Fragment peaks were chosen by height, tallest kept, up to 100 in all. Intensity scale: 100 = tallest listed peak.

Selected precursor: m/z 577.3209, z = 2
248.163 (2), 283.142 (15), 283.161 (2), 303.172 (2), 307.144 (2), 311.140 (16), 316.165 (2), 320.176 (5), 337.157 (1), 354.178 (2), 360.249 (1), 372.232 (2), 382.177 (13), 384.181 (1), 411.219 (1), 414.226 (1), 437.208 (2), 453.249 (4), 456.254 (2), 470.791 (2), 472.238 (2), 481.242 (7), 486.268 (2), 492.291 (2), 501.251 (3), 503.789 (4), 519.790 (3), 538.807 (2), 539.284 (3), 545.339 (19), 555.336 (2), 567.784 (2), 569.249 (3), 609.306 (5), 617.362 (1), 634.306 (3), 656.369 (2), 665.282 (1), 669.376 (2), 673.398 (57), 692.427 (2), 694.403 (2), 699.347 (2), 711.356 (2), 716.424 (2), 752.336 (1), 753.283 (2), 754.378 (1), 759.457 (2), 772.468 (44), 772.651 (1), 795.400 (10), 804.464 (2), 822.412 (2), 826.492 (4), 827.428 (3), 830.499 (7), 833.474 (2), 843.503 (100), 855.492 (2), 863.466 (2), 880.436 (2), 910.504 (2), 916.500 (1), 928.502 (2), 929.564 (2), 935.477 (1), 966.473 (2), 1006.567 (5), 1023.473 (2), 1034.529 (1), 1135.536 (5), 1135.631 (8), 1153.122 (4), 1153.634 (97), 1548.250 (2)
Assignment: FYAVQK[+58.0055]LAR
How sure: moderate
Competing matches: n/a
Peak assignments: 545.339 = y4, 673.398 = y5, 772.468 = y6, 843.503 = y7, 1006.567 = y8, 503.789 = y8^2, 311.140 = b2, 382.177 = b3, 481.242 = b4, 609.306 = b5, 795.400 = b6, 656.369 = y5-17, 826.492 = y7-17, 283.142 = a2, 354.178 = a3, 453.249 = a4, 1153.634 = p

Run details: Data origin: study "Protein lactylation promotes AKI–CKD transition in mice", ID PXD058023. Sample: Mus musculus. The sample: material: kidney. The digest was prepared with trypsin. Tandem mass spectra were obtained on timsTOF Pro. Peaks come from MaxQuant's processed lists, in which most multiply charged fragments are given as 1+.